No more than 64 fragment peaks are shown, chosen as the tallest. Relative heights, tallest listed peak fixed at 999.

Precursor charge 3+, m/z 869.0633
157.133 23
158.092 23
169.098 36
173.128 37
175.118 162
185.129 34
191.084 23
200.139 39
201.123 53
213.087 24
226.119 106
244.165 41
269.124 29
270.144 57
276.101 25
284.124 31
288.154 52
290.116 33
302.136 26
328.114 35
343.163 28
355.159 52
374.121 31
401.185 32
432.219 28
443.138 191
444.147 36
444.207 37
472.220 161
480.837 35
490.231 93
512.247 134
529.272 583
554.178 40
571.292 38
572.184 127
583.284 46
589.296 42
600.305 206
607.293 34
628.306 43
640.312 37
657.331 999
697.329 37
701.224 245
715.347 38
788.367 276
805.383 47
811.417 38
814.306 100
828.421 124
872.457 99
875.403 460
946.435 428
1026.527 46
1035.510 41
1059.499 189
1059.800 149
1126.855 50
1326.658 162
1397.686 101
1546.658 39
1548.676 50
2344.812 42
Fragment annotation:
157.133,internal-IA-CO
158.092,y1-NH3+
169.098,internal-AP
173.128,a2+
175.118,y1+
185.129,internal-IA
201.123,b2+
213.087,internal-PD
226.119,internal-GAP
270.144,b3-H2O+
276.101,internal-SMG
288.154,b3+
290.116,internal-SMA
328.114,internal-PDD
355.159,internal-PGAE
374.121,internal-DEE
401.185,b4-H2O+
432.219,y4+
443.138,internal-PDDD
472.220,b5-H2O+
490.231,b5+
512.247,y5-NH3+
529.272,y5+
571.292,b6-H2O+
572.184,internal-PDDDE
583.284,y6-NH3+
589.296,b6+
600.305,y6+
628.306,b7-H2O+
640.312,y7-NH3+
657.331,y7+
701.224,internal-PDDDEE
715.347,b8-H2O+
788.367,y8+
828.421,b9-H2O+
875.403,y9+
946.435,y10+
1546.658,b15+
Leading candidate: SLSMAVGSLPDDDEEIASMGAPGAER (prob. 99%)
Elemental formula: C106H173N29O43S2; Calculated mass: 2604.1683 Da; Intensity explained: 77%; Bonds covered: 13 of 25; Neutral mass: 2604.168 Da; Order not fixed by the main ion series: S1-L2, M4-A5, G7-E15, G23-E25

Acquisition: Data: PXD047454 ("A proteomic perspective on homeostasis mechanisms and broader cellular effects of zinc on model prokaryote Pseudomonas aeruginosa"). The sample was obtained from Pseudomonas aeruginosa PAO1. Experimental condition: material: cells; medium: M9 minimal medium; time: 16 h (mid-log phase). Digestion enzyme: trypsin. Which instrument? Q Exactive.